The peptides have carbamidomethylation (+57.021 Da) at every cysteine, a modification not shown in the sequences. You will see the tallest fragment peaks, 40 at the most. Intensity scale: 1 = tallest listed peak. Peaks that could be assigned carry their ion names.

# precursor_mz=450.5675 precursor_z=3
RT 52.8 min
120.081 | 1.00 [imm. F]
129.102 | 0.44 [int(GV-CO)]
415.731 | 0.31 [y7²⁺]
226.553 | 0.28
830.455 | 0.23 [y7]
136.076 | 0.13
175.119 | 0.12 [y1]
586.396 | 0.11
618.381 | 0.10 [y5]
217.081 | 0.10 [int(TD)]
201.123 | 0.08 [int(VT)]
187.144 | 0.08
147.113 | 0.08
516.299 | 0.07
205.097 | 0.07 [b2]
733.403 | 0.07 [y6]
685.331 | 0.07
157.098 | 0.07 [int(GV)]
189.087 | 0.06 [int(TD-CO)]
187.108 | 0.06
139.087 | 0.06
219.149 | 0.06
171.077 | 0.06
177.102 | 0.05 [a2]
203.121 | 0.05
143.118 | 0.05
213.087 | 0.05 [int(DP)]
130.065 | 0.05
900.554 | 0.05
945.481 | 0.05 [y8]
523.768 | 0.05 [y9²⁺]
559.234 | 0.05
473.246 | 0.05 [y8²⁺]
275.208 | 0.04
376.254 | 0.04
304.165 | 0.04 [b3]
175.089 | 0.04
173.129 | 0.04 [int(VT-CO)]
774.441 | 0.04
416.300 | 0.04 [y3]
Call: FGVTDPDAMKLR
Reliability: 0.99
Theoretical neutral mass: 1348.6809 Da
Intensity explained: 67%
Bonds covered: 8 of 11
From protein: methylmalonyl-CoA mutase (Ferpe_2025, H9UEX9)
Protein positions: 310-321

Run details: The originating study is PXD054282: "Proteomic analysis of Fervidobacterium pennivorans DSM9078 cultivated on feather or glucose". In terms of species, the sample is from Fervidobacterium pennivorans DSM 9078. Recorded for this sample: strain: DSM 9078; genome: CP003260. Enzymatic digestion was performed using trypsin. The peptides were measured on Orbitrap Exploris 480.